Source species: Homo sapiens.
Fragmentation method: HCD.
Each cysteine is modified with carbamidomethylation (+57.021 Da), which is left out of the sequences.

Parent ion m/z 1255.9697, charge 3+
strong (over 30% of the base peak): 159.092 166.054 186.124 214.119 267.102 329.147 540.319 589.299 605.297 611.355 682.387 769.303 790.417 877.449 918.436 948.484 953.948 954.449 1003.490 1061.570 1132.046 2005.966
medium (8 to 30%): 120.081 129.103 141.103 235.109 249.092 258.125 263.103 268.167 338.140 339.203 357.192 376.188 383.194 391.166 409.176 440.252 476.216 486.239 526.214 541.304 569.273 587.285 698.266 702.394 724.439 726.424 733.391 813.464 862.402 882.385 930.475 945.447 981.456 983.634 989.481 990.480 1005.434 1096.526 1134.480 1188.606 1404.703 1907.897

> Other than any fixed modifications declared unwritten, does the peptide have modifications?
Yes, the peptide is modified: oxidation on M34.

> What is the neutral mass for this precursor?
3764.887 Da, i.e. (m/z − 1.00728) × 3.

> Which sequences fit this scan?
NVDFLIAEYFEHVEEAVWAVETLIASGKPVAATM(+15.99) (very strong, 99%)

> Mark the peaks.
267.102 is y_2 | 954.449 is b_16^2+ iso1 | 186.124 is a_2 | 605.297 is y_6 | 877.449 is y_9 | 948.484 is y_10 | 166.054 is y_1 | 790.417 is y_8 | 214.119 is b_2 | 159.092 is immonium W | 953.948 is b_16^2+ | 1061.570 is y_11 | 589.299 is b_5 | 329.147 is b_3 | 1132.046 is b_19^2+ | 918.436 is b_15^2+ | 1003.490 is b_17^2+ | 2005.966 is b_17 | 339.203 is internal PVAA | 476.216 is b_4 | 587.285 is y_6-H2O | 120.081 is immonium F | 268.167 is internal PVA | 357.192 is internal AVW | 338.140 is y_3 | 409.176 is y_4 | 1096.526 is b_18^2+ | 258.125 is internal WA | 376.188 is internal DFL | 440.252 is internal PVAAT | 733.391 is y_7 | 235.109 is internal DF-CO | 486.239 is internal EAVW | 541.304 is y_6-CH4SO | 391.166 is y_4-H2O | 249.092 is y_2-H2O | 263.103 is internal DF | 930.475 is y_10-H2O | 945.447 is b_16-NH3^2+